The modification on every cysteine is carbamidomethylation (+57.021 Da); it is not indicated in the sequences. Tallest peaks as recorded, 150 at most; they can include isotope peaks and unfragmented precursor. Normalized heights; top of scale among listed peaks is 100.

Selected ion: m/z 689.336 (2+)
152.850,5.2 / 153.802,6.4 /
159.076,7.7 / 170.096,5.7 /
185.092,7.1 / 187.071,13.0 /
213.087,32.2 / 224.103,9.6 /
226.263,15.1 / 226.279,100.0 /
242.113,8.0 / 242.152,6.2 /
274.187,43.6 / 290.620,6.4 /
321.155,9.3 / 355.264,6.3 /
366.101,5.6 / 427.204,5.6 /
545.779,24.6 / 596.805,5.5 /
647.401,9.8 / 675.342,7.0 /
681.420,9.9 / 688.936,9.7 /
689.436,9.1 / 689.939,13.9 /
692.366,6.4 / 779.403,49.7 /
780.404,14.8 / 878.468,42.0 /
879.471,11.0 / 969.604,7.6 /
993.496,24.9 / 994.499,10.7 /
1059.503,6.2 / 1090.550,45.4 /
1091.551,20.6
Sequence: EGTPDVSW[Trp->Kynurenin]LDVR
Confidence: 85%
Could also be: -
PTMs: oxidation to kynurenine on W8
Matched intensity: 58%
From protein: methionine--tRNA ligase (CHLRE_02g087950v5, A0A2K3E124)
Order not fixed by the main ion series: E1-G2, W8-D10, V11-R12
Ions assigned: 274.187: y2 | 692.366: y5 | 779.403: y6 | 878.468: y7 | 993.496: y8 | 1090.550: y9 | 545.779: y9 2+ | 187.071: b2 | 675.342: y5-NH3 | 159.076: a2 | 185.092: PD-CO internal | 213.087: PD internal | 780.404: y6 isotope | 879.471: y7 isotope | 994.499: y8 isotope | 1091.551: y9 isotope

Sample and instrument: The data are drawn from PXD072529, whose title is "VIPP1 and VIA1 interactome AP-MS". Species in the dataset: Synechocystis sp. PCC 6803 and Chlamydomonas reinhardtii. Conditions of this sample: extract: co-immunoprecipitation eluate, in-gel trypsin digest. Enzyme: trypsin. Fragmented by HCD.